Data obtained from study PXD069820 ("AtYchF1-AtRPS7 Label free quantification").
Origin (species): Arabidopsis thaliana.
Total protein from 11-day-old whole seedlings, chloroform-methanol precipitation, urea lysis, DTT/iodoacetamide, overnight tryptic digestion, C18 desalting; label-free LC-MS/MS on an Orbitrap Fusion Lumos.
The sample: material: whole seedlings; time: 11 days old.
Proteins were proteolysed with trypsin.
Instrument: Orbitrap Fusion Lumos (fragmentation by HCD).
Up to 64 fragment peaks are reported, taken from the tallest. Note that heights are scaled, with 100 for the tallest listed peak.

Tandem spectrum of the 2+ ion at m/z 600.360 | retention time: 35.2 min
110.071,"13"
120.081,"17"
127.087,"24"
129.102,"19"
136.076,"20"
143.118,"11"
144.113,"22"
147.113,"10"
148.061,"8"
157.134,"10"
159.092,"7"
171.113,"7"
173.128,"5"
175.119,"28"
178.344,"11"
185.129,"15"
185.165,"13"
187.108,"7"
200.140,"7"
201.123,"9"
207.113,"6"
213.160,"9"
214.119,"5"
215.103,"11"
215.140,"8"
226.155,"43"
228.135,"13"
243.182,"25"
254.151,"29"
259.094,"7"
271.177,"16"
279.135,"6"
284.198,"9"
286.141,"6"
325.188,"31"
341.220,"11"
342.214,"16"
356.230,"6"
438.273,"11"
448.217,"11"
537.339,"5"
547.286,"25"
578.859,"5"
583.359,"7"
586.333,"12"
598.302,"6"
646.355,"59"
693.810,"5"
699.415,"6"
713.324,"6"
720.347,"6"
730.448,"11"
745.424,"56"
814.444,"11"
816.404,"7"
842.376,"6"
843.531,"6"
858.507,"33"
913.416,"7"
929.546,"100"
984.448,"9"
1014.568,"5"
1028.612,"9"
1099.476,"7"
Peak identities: 175.119 y1, 448.217 y4, 547.286 y5, 646.355 y6, 745.424 y7, 858.507 y8, 929.546 y9, 1028.612 y10, 271.177 b2, 342.214 b3, 254.151 b2-NH3, 325.188 b3-NH3, 438.273 b4-NH3, 537.339 b5-NH3, 144.113 a1, 243.182 a2, 143.118 VA-CO internal, 157.134 AL-CO internal, 171.113 VA internal, 173.128 VT-CO internal, 185.129 AL internal, 185.165 LV-CO internal, 201.123 VT internal, 213.160 LV internal, 284.198 VAL internal
Peptide: [Carbamyl]-KVALVVVTGDR
Conf.: 55%
Other contenders: K[Carbamyl]VALVVVTGDR (confidence 30%)
Observed mass: 1198.705 Da